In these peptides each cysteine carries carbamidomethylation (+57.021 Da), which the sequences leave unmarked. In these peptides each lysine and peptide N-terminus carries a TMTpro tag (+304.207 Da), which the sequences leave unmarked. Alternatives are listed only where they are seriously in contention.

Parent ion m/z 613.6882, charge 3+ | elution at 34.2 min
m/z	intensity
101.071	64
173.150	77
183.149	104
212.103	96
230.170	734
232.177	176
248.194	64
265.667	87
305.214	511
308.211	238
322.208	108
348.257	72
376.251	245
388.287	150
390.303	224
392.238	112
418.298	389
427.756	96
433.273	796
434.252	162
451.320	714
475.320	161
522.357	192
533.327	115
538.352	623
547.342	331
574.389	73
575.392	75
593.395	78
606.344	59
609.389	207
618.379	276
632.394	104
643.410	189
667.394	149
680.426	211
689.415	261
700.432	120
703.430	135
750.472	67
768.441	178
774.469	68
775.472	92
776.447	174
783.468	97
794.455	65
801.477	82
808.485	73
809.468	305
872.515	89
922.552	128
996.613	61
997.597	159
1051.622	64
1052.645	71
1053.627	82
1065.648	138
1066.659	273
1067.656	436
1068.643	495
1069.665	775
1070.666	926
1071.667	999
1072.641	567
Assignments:
imm(Q)	101.071
cleaved tag	305.214
b1	433.273
y1	451.320
y2	538.352
b3	643.410
y3	667.394
b4	700.432
y4	768.441
b5-H2O	783.468
b5	801.477
b6	872.515
Sequence: QPIGTAAQTESK (0.99)
Modifications: only the fixed ones
Calculated mass: 1838.0395 Da
Precursor error: +1.8 ppm
Intensity explained: 24%
Bonds covered: 9 of 11
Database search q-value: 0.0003
Measured neutral mass: 1838.043 Da

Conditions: Taxon: Arabidopsis thaliana. Sample conditions: material: seedlings; medium: MS solid medium. The protease used was trypsin. Spectra from Q Exactive HF, fragmentation method HCD.